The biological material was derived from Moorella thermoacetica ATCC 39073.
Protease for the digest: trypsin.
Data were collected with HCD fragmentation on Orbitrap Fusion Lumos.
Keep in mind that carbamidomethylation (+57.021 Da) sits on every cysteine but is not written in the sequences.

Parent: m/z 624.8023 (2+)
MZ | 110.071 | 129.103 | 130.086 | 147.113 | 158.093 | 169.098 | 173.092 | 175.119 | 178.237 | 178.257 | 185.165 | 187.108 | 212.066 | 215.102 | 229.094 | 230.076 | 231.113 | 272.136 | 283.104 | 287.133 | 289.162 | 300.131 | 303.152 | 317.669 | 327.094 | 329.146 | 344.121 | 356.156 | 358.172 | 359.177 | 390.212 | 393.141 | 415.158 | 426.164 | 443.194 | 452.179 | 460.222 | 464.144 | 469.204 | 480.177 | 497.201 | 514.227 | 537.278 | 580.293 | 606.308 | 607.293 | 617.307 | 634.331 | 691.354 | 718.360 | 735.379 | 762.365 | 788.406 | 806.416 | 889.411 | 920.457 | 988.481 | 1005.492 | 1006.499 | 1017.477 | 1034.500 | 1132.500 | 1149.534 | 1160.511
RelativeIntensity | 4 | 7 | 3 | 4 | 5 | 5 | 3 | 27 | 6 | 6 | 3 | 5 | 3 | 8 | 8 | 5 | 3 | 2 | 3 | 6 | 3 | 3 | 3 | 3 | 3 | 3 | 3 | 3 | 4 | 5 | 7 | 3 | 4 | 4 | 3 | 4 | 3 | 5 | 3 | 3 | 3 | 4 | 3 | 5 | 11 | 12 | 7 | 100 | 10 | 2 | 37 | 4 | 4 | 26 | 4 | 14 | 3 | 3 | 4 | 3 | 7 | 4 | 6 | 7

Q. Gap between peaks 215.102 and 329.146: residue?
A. Observed 114.044, residue mass 114.043, matched to asparagine (N).

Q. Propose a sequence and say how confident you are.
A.
1. VDNNATPFTNR | confident, 99%

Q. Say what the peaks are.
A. 175.119 = y1 | 289.162 = y2 | 390.212 = y3 | 537.278 = y4 | 634.331 = y5 | 317.669 = y5^2 | 735.379 = y6 | 806.416 = y7 | 920.457 = y8 | 1034.500 = y9 | 1149.534 = y10 | 215.102 = b2 | 329.146 = b3 | 443.194 = b4 | 514.227 = b5 | 158.093 = y1-NH3 | 272.136 = y2-NH3 | 617.307 = y5-NH3 | 788.406 = y7-H2O | 1017.477 = y9-NH3 | 1132.500 = y10-NH3 | 426.164 = b4-NH3 | 497.201 = b5-NH3 | 187.108 = a2 | 173.092 = internal AT | 229.094 = internal NN | 230.076 = internal DN | 287.133 = internal NAT | 300.131 = internal NNA | 344.121 = internal DNN | 415.158 = internal DNNA | 460.222 = internal PFTN